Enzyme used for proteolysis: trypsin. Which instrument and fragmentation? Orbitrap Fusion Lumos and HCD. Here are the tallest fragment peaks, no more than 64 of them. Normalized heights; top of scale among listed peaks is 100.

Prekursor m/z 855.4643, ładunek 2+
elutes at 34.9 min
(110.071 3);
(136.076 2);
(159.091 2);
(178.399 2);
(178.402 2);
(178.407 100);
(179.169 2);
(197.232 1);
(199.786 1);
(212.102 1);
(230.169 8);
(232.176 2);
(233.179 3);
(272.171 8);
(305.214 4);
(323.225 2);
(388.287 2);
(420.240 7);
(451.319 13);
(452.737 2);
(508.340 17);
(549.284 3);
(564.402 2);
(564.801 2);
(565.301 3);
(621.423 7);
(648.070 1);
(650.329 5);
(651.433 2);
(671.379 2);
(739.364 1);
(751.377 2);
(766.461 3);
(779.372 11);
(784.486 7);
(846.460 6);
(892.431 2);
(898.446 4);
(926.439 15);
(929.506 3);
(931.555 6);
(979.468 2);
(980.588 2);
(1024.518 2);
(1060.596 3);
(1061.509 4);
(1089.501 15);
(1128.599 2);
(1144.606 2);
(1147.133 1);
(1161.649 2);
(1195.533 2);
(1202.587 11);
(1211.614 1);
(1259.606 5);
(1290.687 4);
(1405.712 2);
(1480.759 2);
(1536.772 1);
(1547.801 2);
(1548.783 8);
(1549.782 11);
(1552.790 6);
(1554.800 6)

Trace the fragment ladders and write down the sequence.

Precursor m/z 855.4643 at 2+ works out to 1708.914 Da neutral mass.

y ladder as read from the C-terminus, with water plus a proton (19.018) as the base:
y1 451.319: +432.301 = K(+304.21)
y2 508.340: +57.021 = G
y3 621.423: +113.083 = L/I
y4 784.486: +163.063 = Y
y5 931.555: +147.069 = F
y6 1060.596: +129.041 = E
y7 1161.649: +101.053 = T
y8 1290.687: +129.038 = E
Subtracting the last y ion from MH+: 419.23 = D with the terminal +304.21

Start at 1.007 (a proton) and follow the b series from the N-terminus:
b1 420.240: +419.233 = D with the terminal +304.21
b2 549.284: +129.044 = E
b3 650.329: +101.045 = T
b4 779.372: +129.043 = E
b5 926.439: +147.067 = F
b6 1089.501: +163.062 = Y
b7 1202.587: +113.086 = L/I
b8 1259.606: +57.019 = G
Taking water and the last b ion from MH+ leaves 432.30 = K(+304.21)

We match the spectrum to (+304.21)-DETEFYLGK(+304.21), calculated mass 1708.917 Da. The steps do not tell L from I, so the letters chosen there are not shown by the ladders.

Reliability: 0.99
Peak labels: 136.076 is Imm-Y, 305.214 is whole tag, 420.240 is b1+, 451.319 is y1+, 508.340 is y2+, 549.284 is b2+, 621.423 is y3+, 650.329 is b3+, 751.377 is a4+, 779.372 is b4+, 784.486 is y4+, 846.460 is parent-H2O++, 898.446 is a5+, 926.439 is b5+, 931.555 is y5+, 1060.596 is y6+, 1061.509 is a6+, 1089.501 is b6+, 1161.649 is y7+, 1202.587 is b7+, 1259.606 is b8+, 1290.687 is y8+